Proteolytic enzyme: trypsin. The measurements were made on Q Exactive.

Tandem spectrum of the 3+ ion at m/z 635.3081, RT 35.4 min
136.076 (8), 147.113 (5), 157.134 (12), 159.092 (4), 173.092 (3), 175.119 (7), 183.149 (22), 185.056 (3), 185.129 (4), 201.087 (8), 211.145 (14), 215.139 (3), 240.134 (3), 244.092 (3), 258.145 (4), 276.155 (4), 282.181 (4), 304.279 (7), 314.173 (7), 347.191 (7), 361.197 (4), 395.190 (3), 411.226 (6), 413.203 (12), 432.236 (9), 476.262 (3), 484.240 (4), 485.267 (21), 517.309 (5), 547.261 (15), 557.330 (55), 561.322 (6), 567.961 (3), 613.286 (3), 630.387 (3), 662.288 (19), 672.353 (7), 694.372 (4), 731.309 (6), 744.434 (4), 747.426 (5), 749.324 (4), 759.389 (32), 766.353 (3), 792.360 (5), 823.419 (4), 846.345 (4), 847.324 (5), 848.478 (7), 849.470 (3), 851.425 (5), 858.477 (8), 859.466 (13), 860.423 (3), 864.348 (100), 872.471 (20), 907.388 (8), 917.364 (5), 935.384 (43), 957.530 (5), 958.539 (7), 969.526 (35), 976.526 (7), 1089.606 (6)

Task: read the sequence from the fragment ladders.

The precursor ion at m/z 635.3081 carries charge 3+, so its neutral mass is 1902.902 Da.

The y ions, taken from the C-terminus, build up from water plus a proton (19.018):
y1 147.113: +128.095 = K
y2 276.155: +129.042 = E
y3 347.191: +71.036 = A
y5 557.330: +210.139 = perhaps L/I + P (order unknown)
y6 672.353: +115.023 = D
y7 759.389: +87.036 = S
y8 872.471: +113.082 = L/I
y9 969.526: +97.055 = P
Delta (MH+ - last y): 934.38 = a gap of unknown composition

For the b series, read from the N-terminus and start from a proton (1.007):
b? 361.197: +360.190 = a gap of unknown composition
b? 432.236: +71.039 = A
b? 547.261: +115.025 = D
b? 662.288: +115.027 = D
b? 749.324: +87.036 = S
b? 864.348: +115.024 = D
b? 935.384: +71.036 = A

So far the sequence reads <gap 360.190>ADDSDAPLSD<gap 210.139>AEK, with masses in place of the unread parts. Each L may be isoleucine.

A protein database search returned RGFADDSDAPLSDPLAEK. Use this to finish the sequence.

RGF accounts for the 360.190 gap (calc. 360.191).
PL accounts for the 210.139 gap (calc. 210.137).
Total: 1902.896 Da calculated, 1902.902 Da from the precursor.

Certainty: near certain, 99%
Marked peaks:
ion	m/z
y1	147.113
y2	276.155
y3	347.191
y5	557.330
y6	672.353
y7	759.389
y8	872.471
y9	969.526
y9(2+)	485.267
b3	361.197
b4	432.236
b5	547.261
b6	662.288
b7	749.324
b8	864.348
b9	935.384
y2-18	258.145
y9-18(2+)	476.262
b7-18	731.309
b8-18	846.345
b8-17	847.324
b9-18	917.364
a9	907.388
internal LA-28	157.134
internal AE-28	173.092
internal PL-28	183.149
internal LA	185.129
internal AE	201.087
internal PL	211.145
internal APL	282.181
internal LAE	314.173
internal PLAE	411.226
internal PLSD	413.203